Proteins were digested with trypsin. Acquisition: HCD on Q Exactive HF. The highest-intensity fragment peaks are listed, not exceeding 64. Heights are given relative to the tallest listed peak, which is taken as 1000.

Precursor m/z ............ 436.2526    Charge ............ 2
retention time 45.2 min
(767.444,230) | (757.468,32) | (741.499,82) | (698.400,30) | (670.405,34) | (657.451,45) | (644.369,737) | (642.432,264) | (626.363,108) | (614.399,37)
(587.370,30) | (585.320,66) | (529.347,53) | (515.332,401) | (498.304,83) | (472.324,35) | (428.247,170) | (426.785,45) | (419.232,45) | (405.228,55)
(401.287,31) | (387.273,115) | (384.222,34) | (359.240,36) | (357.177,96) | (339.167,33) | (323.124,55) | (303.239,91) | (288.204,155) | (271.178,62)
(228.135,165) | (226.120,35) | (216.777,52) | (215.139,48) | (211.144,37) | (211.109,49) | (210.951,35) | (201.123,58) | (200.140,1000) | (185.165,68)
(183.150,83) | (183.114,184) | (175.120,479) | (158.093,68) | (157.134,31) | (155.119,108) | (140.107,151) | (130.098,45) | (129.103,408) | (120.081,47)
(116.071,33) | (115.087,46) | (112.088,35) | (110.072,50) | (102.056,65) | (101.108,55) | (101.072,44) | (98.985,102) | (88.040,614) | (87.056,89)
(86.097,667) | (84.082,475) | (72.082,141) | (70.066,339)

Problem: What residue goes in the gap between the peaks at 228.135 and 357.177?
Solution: The spacing comes out at 129.042. That corresponds to glutamate (E), residue mass 129.043.

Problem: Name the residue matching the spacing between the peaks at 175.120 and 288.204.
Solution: The separation is 113.084, consistent with leucine or isoleucine (L/I) at residue mass 113.084.

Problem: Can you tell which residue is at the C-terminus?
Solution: Arginine (R).

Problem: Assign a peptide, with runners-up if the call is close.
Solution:
1) NLEQVLR, probability 90%

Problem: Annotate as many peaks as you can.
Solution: 72.082 [V immonium]; 86.097 [L/I immonium]; 87.056 [a1]; 101.072 [Q immonium]; 102.056 [E immonium]; 112.088 [R-NH3 immonium]; 158.093 [y1-NH3]; 175.120 [y1]; 200.140 [a2]; 211.109 [b2-NH3]; 228.135 [b2]; 271.178 [y2-NH3]; 288.204 [y2]; 339.167 [b3-H2O]; 357.177 [b3]; 387.273 [y3]; 498.304 [y4-NH3]; 515.332 [y4]; 626.363 [y5-H2O]; 644.369 [y5]; 757.468 [y6]

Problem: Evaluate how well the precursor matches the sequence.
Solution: The m/z should be 436.2534 in theory, so the error is -1.9 ppm.

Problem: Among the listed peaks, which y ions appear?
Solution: y1, y2, y3, y4, y5 and y6.